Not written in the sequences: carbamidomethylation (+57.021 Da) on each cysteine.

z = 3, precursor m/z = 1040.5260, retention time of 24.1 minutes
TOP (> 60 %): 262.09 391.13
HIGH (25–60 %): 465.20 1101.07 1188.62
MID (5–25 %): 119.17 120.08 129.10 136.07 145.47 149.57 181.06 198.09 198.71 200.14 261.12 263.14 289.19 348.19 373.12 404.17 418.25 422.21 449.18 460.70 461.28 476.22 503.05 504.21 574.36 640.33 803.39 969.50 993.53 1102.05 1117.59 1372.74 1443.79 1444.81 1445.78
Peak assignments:
289.19	y3 +AAK
803.39	y8
1117.59	y11 +SKV
1188.62	y12 +A
1372.74	y14 +AL
1443.79	y15 +A
1101.07	y22²⁺
262.09	b2 +M(+15.99)N
391.13	b3 +E
504.21	b4 +I
129.10	y1-H2O
200.14	y2-H2O
198.09	b2-CH4SO
373.12	b3-H2O
476.22	a4
Assignment: M(+15.99)NEISTQVSELNSQVAALASKVDQAAEAAK
Match confidence: 90%
Next best: none found
PTMs: oxidation on M1
Formula: C129H219N37O50S
Monoisotopic mass: 3118.5452 Da
Precursor error: +3.5 ppm
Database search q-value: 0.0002
Protein match: Major outer membrane lipoprotein Lpp (lpp, Q9KNA6)
Species: Vibrio cholerae
Precursor neutral mass: 3118.556 Da

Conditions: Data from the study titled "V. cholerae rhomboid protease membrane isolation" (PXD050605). The sample comes from Vibrio cholerae O1 biovar El Tor str. N16961. Peptides were generated by digestion with trypsin. What were the spectra measured on? Orbitrap Fusion Lumos.